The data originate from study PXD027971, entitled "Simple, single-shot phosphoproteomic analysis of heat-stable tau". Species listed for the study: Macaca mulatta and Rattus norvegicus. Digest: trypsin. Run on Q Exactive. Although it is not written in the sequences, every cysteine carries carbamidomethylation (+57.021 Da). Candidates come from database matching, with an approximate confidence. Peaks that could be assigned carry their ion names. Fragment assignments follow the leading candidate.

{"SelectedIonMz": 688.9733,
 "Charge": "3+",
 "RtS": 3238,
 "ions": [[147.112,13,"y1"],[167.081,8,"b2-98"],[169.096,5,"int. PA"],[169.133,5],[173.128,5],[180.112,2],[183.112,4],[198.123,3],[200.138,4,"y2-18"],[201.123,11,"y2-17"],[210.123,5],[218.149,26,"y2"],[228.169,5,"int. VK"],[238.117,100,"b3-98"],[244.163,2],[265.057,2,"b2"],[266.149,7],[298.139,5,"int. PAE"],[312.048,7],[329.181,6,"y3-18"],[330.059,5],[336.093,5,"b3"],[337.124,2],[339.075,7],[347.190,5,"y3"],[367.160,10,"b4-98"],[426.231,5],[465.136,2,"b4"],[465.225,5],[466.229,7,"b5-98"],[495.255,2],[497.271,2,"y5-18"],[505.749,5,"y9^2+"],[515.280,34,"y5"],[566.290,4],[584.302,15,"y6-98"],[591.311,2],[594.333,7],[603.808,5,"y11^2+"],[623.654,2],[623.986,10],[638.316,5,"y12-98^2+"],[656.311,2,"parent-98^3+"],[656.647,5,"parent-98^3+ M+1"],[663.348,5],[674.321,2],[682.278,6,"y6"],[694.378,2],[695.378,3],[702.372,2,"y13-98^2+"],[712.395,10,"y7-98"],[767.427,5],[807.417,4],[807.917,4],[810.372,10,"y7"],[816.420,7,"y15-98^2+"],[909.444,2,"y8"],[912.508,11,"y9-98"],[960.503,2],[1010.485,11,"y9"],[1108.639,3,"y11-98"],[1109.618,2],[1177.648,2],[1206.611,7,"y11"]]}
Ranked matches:
* S(+79.97)PAEVKS(+79.97)PVTVKS(+79.97)PAEAK - 0.95
PTMs: phosphorylation on S1, phosphorylation on S7 and phosphorylation on S13
Error: -0.1 ppm
Bond coverage: 12 of 17
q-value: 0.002
From protein: Neurofilament heavy polypeptide (Nefh, P16884)
Protein positions: 660-677
Organism: Rattus norvegicus
Order not shown by the fragments: S1-P2, V5-S7, P8-V9, P14-A15